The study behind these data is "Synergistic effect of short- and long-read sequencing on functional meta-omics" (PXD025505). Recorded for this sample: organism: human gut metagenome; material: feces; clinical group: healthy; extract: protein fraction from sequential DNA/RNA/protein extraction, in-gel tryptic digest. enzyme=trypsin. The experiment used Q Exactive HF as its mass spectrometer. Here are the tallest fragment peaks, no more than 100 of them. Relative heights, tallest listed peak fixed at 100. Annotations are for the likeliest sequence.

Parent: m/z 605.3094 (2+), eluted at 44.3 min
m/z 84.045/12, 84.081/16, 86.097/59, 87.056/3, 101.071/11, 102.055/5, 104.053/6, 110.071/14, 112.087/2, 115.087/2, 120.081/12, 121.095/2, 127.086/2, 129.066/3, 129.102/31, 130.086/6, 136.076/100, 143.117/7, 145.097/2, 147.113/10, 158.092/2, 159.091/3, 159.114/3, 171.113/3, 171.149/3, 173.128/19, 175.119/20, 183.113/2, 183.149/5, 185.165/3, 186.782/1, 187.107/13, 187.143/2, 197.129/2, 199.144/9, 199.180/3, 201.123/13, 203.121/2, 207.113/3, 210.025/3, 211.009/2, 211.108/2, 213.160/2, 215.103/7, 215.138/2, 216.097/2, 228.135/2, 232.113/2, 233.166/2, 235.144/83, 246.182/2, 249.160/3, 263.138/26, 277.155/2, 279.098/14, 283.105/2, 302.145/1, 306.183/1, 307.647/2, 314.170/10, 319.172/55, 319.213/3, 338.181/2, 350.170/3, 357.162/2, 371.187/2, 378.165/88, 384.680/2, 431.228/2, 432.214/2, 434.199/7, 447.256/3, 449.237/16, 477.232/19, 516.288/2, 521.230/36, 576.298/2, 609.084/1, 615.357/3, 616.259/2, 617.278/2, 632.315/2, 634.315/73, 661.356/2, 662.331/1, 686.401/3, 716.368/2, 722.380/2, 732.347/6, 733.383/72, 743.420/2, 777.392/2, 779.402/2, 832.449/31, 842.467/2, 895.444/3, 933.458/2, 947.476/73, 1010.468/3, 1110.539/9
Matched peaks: {"175.12": "y1+", "319.17": "y3+", "434.20": "y4+", "521.23": "y5+", "634.32": "y6+", "733.38": "y7+", "832.45": "y8+", "947.48": "y9+", "1110.54": "y10+", "263.14": "b2+", "378.17": "b3+", "477.23": "b4+", "576.30": "b5+", "158.09": "y1-NH3+", "302.15": "y3-NH3+", "235.14": "a2+", "350.17": "a3+", "449.24": "a4+", "171.15": "int. VV-CO", "185.17": "int. VI-CO", "187.11": "int. DV-CO", "199.14": "int. VV", "213.16": "int. VI", "215.10": "int. DV", "279.10": "int. YD", "314.17": "int. DVV", "86.10": "imm. L/I", "112.09": "imm. R-NH3", "136.08": "imm. Y"}
Putative IDs:
#1 VYDVVISDGSR [almost certain, 99%]
Mods: none
Molecular formula: C52H84N14O19
Mass error: +0.4 ppm
Likely co-fragmented peptide: TVHMM(ox)PMQVQVQVNR [z=3] - b2+ 201.12, b3+ 338.18, y4+ 516.29, y5+ 615.36, b5+ 616.26